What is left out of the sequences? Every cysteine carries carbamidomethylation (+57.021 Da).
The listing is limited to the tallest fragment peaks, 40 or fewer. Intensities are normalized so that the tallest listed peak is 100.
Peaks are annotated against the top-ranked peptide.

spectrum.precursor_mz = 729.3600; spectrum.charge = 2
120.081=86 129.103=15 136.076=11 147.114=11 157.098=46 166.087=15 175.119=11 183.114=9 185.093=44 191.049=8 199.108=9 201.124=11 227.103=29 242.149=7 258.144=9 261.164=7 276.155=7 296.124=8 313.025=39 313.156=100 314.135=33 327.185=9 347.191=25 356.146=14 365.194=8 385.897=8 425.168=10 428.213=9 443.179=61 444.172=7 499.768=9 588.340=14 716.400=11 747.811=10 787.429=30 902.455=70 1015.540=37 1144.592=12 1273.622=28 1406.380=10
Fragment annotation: 147.114 is y1+ | 276.155 is y2+ | 347.191 is y3+ | 588.340 is y5+ | 716.400 is y6+ | 787.429 is y7+ | 902.455 is y8+ | 1015.540 is y9+ | 1144.592 is y10+ | 1273.622 is y11+ | 185.093 is b2+ | 314.135 is b3+ | 443.179 is b4+ | 129.103 is y1-H2O+ | 258.144 is y2-H2O+ | 499.768 is y9-NH3++ | 296.124 is b3-H2O+ | 425.168 is b4-H2O+ | 157.098 is a2+ | 199.108 is internal PE-CO | 227.103 is internal PE | 242.149 is internal QL | 356.146 is internal PEE | 428.213 is internal IDAQ
Rank 1: SPEEIDAQLQAEK
Conf.: 0.99
PTMs: none; Chemical formula: C61H100N16O25; Monoisotopic mass: 1456.7046 Da; Intensity explained: 61%; Backbone bonds with an ion: 10 of 12; Order not fixed by the main ion series: S1-P2, L9-Q10

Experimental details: Taxonomy: Homo sapiens. Fragmentation by HCD.